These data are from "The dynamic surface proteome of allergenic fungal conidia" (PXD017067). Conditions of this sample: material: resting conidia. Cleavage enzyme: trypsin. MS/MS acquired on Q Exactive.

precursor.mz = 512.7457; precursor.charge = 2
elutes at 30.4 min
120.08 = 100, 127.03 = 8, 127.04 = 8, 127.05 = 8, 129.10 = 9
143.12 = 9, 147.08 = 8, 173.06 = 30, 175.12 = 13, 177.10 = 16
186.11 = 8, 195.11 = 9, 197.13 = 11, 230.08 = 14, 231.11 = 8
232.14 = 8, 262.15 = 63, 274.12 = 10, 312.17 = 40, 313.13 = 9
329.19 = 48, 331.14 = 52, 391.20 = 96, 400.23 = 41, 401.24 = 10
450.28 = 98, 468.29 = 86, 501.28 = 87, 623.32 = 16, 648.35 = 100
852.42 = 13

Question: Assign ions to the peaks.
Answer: 120.08 is imm F; 173.06 is b2; 175.12 is y1; 230.08 is b3; 232.14 is y2; 312.17 is y3-NH3; 329.19 is y3; 400.23 is y4; 501.28 is y5; 648.35 is y6

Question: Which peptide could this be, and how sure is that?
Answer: GDGFFTAPGR (near certain, 99%)

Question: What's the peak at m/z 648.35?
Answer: Assignment for m/z 648.35: y6, i.e. the last 6 residues (FTAPGR), charge 1+.

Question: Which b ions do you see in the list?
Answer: b2 and b3.